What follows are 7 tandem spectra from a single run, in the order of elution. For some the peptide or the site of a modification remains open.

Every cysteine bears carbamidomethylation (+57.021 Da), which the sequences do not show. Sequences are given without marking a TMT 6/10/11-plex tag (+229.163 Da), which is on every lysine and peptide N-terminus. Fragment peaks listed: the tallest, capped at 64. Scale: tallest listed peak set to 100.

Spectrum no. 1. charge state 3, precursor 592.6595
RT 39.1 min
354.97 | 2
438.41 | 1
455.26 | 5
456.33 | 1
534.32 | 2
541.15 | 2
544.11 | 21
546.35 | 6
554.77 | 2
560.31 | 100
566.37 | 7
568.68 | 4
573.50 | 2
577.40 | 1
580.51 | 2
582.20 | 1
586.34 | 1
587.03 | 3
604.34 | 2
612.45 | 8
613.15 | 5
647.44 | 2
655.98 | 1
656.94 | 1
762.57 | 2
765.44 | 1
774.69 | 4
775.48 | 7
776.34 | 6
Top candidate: RS[Phospho]PPGPGVPRPPPR
Probability: 90%
Mods: phosphorylation on S2 | Elemental formula: C73[13C]4H128N24[15N]O21P | Mass error: +0.4 ppm | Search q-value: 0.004
Interpreted peaks:
354.97 | 2 n/a
438.41 | 1 n/a
455.26 | 5 b2-H3PO4
456.33 | 1 b2-H3PO4 M+1
534.32 | 2 n/a
541.15 | 2 n/a
544.11 | 21 n/a
546.35 | 6 n/a
554.77 | 2 n/a
560.31 | 100 precursor-H3PO4^3
566.37 | 7 n/a
568.68 | 4 n/a
573.50 | 2 n/a
577.40 | 1 n/a
580.51 | 2 n/a
582.20 | 1 n/a
586.34 | 1 n/a
587.03 | 3 n/a
604.34 | 2 y5-H2O
612.45 | 8 y12^2
613.15 | 5 n/a
647.44 | 2 n/a
655.98 | 1 n/a
656.94 | 1 n/a
762.57 | 2 n/a
765.44 | 1 n/a
774.69 | 4 n/a
775.48 | 7 n/a
776.34 | 6 n/a

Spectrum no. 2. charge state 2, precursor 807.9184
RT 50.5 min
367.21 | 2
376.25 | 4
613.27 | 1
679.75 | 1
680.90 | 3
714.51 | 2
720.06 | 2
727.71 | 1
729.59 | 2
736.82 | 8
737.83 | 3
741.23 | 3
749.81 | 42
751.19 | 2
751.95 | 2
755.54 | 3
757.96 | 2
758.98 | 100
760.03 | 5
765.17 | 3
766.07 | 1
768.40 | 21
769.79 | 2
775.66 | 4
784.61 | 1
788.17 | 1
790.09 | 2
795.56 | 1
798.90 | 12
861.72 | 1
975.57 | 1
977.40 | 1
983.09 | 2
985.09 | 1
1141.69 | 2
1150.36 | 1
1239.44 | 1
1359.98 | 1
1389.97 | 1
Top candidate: HSGSTS[Phospho]PYLK
Probability: 70%
Alternative assignments: HS[Phospho]GSTSPYLK, probability 10%; HSGS[Phospho]TSPYLK, probability 5%
Too few site-determining ions to place the modification firmly.
Interpreted peaks, assuming the first:
367.21 | 2 n/a
376.25 | 4 y1
613.27 | 1 n/a
679.75 | 1 n/a
680.90 | 3 n/a
714.51 | 2 n/a
720.06 | 2 n/a
727.71 | 1 n/a
729.59 | 2 n/a
736.82 | 8 n/a
737.83 | 3 n/a
741.23 | 3 n/a
749.81 | 42 y4
751.19 | 2 n/a
751.95 | 2 n/a
755.54 | 3 n/a
757.96 | 2 n/a
758.98 | 100 precursor-H3PO4^2
760.03 | 5 n/a
765.17 | 3 n/a
766.07 | 1 n/a
768.40 | 21 b6-H3PO4
769.79 | 2 n/a
775.66 | 4 n/a
784.61 | 1 n/a
788.17 | 1 n/a
790.09 | 2 n/a
795.56 | 1 n/a
798.90 | 12 precursor-H2O^2
861.72 | 1 n/a
975.57 | 1 n/a
977.40 | 1 n/a
983.09 | 2 n/a
985.09 | 1 n/a
1141.69 | 2 b9-H3PO4
1150.36 | 1 n/a
1239.44 | 1 n/a
1359.98 | 1 n/a
1389.97 | 1 n/a

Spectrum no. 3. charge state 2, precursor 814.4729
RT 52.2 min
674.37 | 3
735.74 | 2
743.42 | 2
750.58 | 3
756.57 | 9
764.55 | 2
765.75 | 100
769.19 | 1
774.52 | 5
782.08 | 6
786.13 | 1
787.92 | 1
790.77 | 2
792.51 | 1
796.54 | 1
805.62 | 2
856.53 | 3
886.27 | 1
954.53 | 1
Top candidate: KS[Phospho]SLPNSK
Probability: 55%
Alternative assignments: KSS[Phospho]LPNSK, probability 30%; KSSLPNS[Phospho]K, probability 5%
Too few site-determining ions to place the modification firmly.
Interpreted peaks, assuming the first:
674.37 | 3 y4
735.74 | 2 n/a
743.42 | 2 b3-H3PO4
750.58 | 3 n/a
756.57 | 9 n/a
764.55 | 2 n/a
765.75 | 100 precursor-H3PO4^2
769.19 | 1 n/a
774.52 | 5 n/a
782.08 | 6 n/a
786.13 | 1 n/a
787.92 | 1 n/a
790.77 | 2 n/a
792.51 | 1 n/a
796.54 | 1 n/a
805.62 | 2 precursor-H2O^2
856.53 | 3 n/a
886.27 | 1 n/a
954.53 | 1 n/a

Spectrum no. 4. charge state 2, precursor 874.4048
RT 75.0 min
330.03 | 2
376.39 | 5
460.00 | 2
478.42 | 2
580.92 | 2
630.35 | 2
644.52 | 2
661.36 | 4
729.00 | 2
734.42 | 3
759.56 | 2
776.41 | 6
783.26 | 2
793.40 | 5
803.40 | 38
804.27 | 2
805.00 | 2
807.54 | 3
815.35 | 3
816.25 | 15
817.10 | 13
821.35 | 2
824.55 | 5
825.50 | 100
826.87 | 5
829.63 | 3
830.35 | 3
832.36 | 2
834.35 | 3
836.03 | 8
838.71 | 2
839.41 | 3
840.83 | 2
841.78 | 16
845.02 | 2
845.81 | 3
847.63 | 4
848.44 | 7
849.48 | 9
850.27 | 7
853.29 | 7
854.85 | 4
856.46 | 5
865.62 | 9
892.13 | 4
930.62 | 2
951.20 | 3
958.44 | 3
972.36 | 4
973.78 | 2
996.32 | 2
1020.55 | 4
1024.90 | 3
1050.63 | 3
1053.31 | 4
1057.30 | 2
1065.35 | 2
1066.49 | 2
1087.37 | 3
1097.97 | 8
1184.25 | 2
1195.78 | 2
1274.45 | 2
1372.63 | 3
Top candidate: TETS[Phospho]EDDLGDK
Probability: 50%
Alternative assignments: TET[Phospho]SEDDLGDK, probability 35%; T[Phospho]ETSEDDLGDK, probability 10%
Too few site-determining ions to place the modification firmly.
Interpreted peaks, assuming the first:
330.03 | 2 n/a
376.39 | 5 y1
460.00 | 2 n/a
478.42 | 2 n/a
580.92 | 2 n/a
630.35 | 2 b4-H3PO4
644.52 | 2 n/a
661.36 | 4 y4
729.00 | 2 n/a
734.42 | 3 n/a
759.56 | 2 n/a
776.41 | 6 y5
783.26 | 2 n/a
793.40 | 5 n/a
803.40 | 38 n/a
804.27 | 2 n/a
805.00 | 2 n/a
807.54 | 3 n/a
815.35 | 3 n/a
816.25 | 15 n/a
817.10 | 13 n/a
821.35 | 2 n/a
824.55 | 5 n/a
825.50 | 100 precursor-H3PO4^2
826.87 | 5 n/a
829.63 | 3 n/a
830.35 | 3 n/a
832.36 | 2 n/a
834.35 | 3 n/a
836.03 | 8 n/a
838.71 | 2 n/a
839.41 | 3 b5-H2O
840.83 | 2 n/a
841.78 | 16 n/a
845.02 | 2 n/a
845.81 | 3 n/a
847.63 | 4 n/a
848.44 | 7 n/a
849.48 | 9 n/a
850.27 | 7 n/a
853.29 | 7 n/a
854.85 | 4 n/a
856.46 | 5 n/a
865.62 | 9 precursor-H2O^2
892.13 | 4 n/a
930.62 | 2 n/a
951.20 | 3 n/a
958.44 | 3 n/a
972.36 | 4 b6
973.78 | 2 n/a
996.32 | 2 n/a
1020.55 | 4 y7
1024.90 | 3 n/a
1050.63 | 3 n/a
1053.31 | 4 n/a
1057.30 | 2 n/a
1065.35 | 2 n/a
1066.49 | 2 n/a
1087.37 | 3 b7
1097.97 | 8 n/a
1184.25 | 2 n/a
1195.78 | 2 n/a
1274.45 | 2 b10-H3PO4
1372.63 | 3 b10

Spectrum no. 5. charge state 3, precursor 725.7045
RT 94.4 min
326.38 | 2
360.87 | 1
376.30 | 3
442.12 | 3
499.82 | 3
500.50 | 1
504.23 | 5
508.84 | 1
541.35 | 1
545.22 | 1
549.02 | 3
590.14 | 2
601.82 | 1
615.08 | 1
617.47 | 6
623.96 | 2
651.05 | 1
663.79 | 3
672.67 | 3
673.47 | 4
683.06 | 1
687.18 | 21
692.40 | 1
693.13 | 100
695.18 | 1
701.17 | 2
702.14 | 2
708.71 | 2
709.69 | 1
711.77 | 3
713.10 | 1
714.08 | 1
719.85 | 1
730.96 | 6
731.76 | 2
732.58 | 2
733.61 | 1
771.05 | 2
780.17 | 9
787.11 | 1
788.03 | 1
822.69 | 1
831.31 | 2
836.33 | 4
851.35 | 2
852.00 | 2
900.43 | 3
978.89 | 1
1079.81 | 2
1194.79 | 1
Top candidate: RQHS[Phospho]YDTFVDLQK
Probability: 99%
Mods: phosphorylation on S4 | Elemental formula: C88[13C]8H150N23[15N]2O30P | Mass error: -0.5 ppm
Interpreted peaks:
326.38 | 2 b3^2
360.87 | 1 n/a
376.30 | 3 y1
442.12 | 3 b5-H3PO4^2
499.82 | 3 b6-H3PO4^2
500.50 | 1 n/a
504.23 | 5 y2
508.84 | 1 n/a
541.35 | 1 n/a
545.22 | 1 n/a
549.02 | 3 n/a
590.14 | 2 n/a
601.82 | 1 n/a
615.08 | 1 n/a
617.47 | 6 y3
623.96 | 2 n/a
651.05 | 1 n/a
663.79 | 3 b8-H2O^2
672.67 | 3 n/a
673.47 | 4 b9-H3PO4^2
683.06 | 1 n/a
687.18 | 21 n/a
692.40 | 1 n/a
693.13 | 100 precursor-H3PO4^3
695.18 | 1 n/a
701.17 | 2 n/a
702.14 | 2 n/a
708.71 | 2 n/a
709.69 | 1 n/a
711.77 | 3 n/a
713.10 | 1 n/a
714.08 | 1 n/a
719.85 | 1 n/a
730.96 | 6 b10-H3PO4^2
731.76 | 2 n/a
732.58 | 2 y4
733.61 | 1 y4 M+1
771.05 | 2 n/a
780.17 | 9 b10^2
787.11 | 1 n/a
788.03 | 1 n/a
822.69 | 1 n/a
831.31 | 2 n/a
836.33 | 4 b11^2
851.35 | 2 n/a
852.00 | 2 n/a
900.43 | 3 b12^2
978.89 | 1 n/a
1079.81 | 2 y7
1194.79 | 1 n/a

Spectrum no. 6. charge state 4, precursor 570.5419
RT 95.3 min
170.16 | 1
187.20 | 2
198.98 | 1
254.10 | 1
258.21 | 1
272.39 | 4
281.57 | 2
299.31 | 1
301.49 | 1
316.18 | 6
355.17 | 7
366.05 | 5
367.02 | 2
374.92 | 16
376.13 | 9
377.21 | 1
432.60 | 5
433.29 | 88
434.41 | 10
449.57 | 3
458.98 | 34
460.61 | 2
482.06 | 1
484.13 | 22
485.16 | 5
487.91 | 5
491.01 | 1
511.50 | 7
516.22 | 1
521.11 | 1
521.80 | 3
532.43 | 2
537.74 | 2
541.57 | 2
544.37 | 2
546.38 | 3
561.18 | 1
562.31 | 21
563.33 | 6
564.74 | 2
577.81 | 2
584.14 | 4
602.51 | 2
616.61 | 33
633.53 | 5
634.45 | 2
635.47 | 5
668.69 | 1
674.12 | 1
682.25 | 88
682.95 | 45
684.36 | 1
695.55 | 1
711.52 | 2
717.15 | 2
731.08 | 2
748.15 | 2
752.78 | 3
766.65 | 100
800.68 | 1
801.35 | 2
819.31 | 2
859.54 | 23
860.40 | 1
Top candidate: ETS[Phospho]PTRGEPVPAWEGK
Probability: 85%
Alternative assignments: ETSPT[Phospho]RGEPVPAWEGK, probability 5%; ET[Phospho]SPTRGEPVPAWEGK, probability 5%
Too few site-determining ions to place the modification firmly.
Mods: phosphorylation on S3 | Elemental formula: C92[13C]8H158N23[15N]2O33P | Mass error: -0.7 ppm | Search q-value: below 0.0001
Interpreted peaks, assuming the first:
170.16 | 1 n/a
187.20 | 2 n/a
198.98 | 1 n/a
254.10 | 1 n/a
258.21 | 1 n/a
272.39 | 4 n/a
281.57 | 2 n/a
299.31 | 1 n/a
301.49 | 1 n/a
316.18 | 6 n/a
355.17 | 7 n/a
366.05 | 5 n/a
367.02 | 2 n/a
374.92 | 16 y4^2
376.13 | 9 n/a
377.21 | 1 n/a
432.60 | 5 n/a
433.29 | 88 y2
434.41 | 10 y2 M+1
449.57 | 3 n/a
458.98 | 34 y6^2
460.61 | 2 n/a
482.06 | 1 n/a
484.13 | 22 n/a
485.16 | 5 n/a
487.91 | 5 n/a
491.01 | 1 n/a
511.50 | 7 n/a
516.22 | 1 n/a
521.11 | 1 n/a
521.80 | 3 n/a
532.43 | 2 n/a
537.74 | 2 n/a
541.57 | 2 n/a
544.37 | 2 n/a
546.38 | 3 n/a
561.18 | 1 n/a
562.31 | 21 y3
563.33 | 6 y3 M+1
564.74 | 2 n/a
577.81 | 2 n/a
584.14 | 4 n/a
602.51 | 2 n/a
616.61 | 33 n/a
633.53 | 5 b10-H3PO4^2
634.45 | 2 n/a
635.47 | 5 n/a
668.69 | 1 n/a
674.12 | 1 n/a
682.25 | 88 b10^2 or b11-H3PO4^2
682.95 | 45 n/a
684.36 | 1 n/a
695.55 | 1 n/a
711.52 | 2 n/a
717.15 | 2 n/a
731.08 | 2 b11^2
748.15 | 2 n/a
752.78 | 3 n/a
766.65 | 100 b12^2
800.68 | 1 n/a
801.35 | 2 y5-H2O
819.31 | 2 n/a
859.54 | 23 b13^2
860.40 | 1 n/a

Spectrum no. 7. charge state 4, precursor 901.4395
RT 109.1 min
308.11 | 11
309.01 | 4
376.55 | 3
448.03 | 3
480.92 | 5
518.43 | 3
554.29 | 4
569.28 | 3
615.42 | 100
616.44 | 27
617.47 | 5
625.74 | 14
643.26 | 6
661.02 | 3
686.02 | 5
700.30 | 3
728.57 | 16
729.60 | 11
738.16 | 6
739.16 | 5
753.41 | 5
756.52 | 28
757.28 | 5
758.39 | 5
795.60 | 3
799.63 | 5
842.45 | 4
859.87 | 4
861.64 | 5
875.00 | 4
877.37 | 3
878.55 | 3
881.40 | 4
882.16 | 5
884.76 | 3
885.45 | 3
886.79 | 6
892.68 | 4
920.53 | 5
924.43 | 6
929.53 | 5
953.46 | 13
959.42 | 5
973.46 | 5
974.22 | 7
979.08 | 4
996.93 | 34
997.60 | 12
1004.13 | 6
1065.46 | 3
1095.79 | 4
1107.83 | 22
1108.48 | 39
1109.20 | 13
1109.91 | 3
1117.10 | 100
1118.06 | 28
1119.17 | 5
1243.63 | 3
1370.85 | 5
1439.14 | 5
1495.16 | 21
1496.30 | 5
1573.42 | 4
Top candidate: SAT[Phospho]PATDGRAT[Phospho]PATEESTVPATQSSALPAAK
Probability: 50%
Alternative assignments: S[Phospho]ATPATDGRAT[Phospho]PATEESTVPATQSSALPAAK, probability 25%; SAT[Phospho]PAT[Phospho]DGRATPATEESTVPATQSSALPAAK, probability 5%
Too few site-determining ions to place the modification firmly.
Interpreted peaks, assuming the first:
308.11 | 11 y4^2
309.01 | 4 n/a
376.55 | 3 n/a
448.03 | 3 n/a
480.92 | 5 n/a
518.43 | 3 y3
554.29 | 4 n/a
569.28 | 3 b3
615.42 | 100 y4
616.44 | 27 y4 M+1
617.47 | 5 n/a
625.74 | 14 n/a
643.26 | 6 n/a
661.02 | 3 b11-H3PO4^2
686.02 | 5 y12^2
700.30 | 3 n/a
728.57 | 16 y5
729.60 | 11 n/a
738.16 | 6 n/a
739.16 | 5 n/a
753.41 | 5 n/a
756.52 | 28 n/a
757.28 | 5 n/a
758.39 | 5 n/a
795.60 | 3 b14-H3PO4^2
799.63 | 5 y6
842.45 | 4 n/a
859.87 | 4 b15-H3PO4^2
861.64 | 5 n/a
875.00 | 4 n/a
877.37 | 3 n/a
878.55 | 3 n/a
881.40 | 4 n/a
882.16 | 5 n/a
884.76 | 3 n/a
885.45 | 3 n/a
886.79 | 6 y7
892.68 | 4 n/a
920.53 | 5 n/a
924.43 | 6 b16-H3PO4^2
929.53 | 5 n/a
953.46 | 13 b7
959.42 | 5 n/a
973.46 | 5 n/a
974.22 | 7 n/a
979.08 | 4 n/a
996.93 | 34 n/a
997.60 | 12 n/a
1004.13 | 6 n/a
1065.46 | 3 n/a
1095.79 | 4 n/a
1107.83 | 22 n/a
1108.48 | 39 n/a
1109.20 | 13 n/a
1109.91 | 3 n/a
1117.10 | 100 b19^2
1118.06 | 28 n/a
1119.17 | 5 n/a
1243.63 | 3 n/a
1370.85 | 5 y12
1439.14 | 5 n/a
1495.16 | 21 b27^2
1496.30 | 5 n/a
1573.42 | 4 n/a

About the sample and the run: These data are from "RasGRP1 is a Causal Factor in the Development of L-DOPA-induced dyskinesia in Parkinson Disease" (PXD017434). In terms of species, the sample is from Mus musculus. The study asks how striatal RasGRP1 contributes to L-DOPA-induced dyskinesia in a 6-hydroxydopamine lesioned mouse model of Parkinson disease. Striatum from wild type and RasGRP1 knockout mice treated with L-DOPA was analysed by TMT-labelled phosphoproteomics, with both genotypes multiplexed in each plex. Striatum lysed in RIPA, acetone precipitated, reduced/alkylated, trypsin digested, TMT labelled and pooled; phosphopeptides enriched with Fe-NTA; nanoLC on PepMap C18 (240 min gradient), Orbitrap Fusion SPS-MS3. Sample details: material: striatum; treatment: L-DOPA; extract: phosphopeptide enrichment (Fe-NTA). The proteins underwent trypsin digestion. MS/MS on Orbitrap Fusion, fragmentation by CID. Expect fragment mass errors of up to 0.5 m/z.